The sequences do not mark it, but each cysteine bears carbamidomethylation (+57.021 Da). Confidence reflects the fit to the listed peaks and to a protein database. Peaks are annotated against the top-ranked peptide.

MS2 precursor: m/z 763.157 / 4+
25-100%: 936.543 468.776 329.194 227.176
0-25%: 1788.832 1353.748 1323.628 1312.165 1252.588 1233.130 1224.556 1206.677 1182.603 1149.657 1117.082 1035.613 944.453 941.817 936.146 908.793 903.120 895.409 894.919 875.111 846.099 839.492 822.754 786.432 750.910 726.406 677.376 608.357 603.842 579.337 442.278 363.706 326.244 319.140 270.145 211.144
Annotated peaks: 329.194 = y3; 442.278 = y4; 579.337 = y5; 726.406 = y6; 363.706 = y6^2; 839.492 = y7; 936.543 = y8; 468.776 = y8^2; 1035.613 = y9; 1149.657 = y10; 1206.677 = y11; 603.842 = y11^2; 1353.748 = y12; 677.376 = y12^2; 750.910 = y13^2; 786.432 = y14^2; 1117.082 = y20^2; 1182.603 = y21^2; 1233.130 = y22^2; 846.099 = y23^3; 1312.165 = y24^2; 875.111 = y24^3; 908.793 = y25^3; 941.817 = y26^3; 227.176 = b2; 326.244 = b3; 211.144 = int(PI); 319.140 = int(FGN); 608.357 = int(PIFHI)
Putative peptide: LIVTSATMDAEKFAAFFGNVPIFHIPGR, 99%
Formula: C143H217N35O37S | Theoretical neutral mass: 3048.5895 Da | Share of listed intensity explained: 90% | Backbone bonds with an ion: 19 of 27 | Species: Homo sapiens

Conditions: The material is from Homo sapiens. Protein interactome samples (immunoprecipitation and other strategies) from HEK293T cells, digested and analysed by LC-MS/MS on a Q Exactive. Proteins were proteolysed with trypsin. Fragmented by HCD.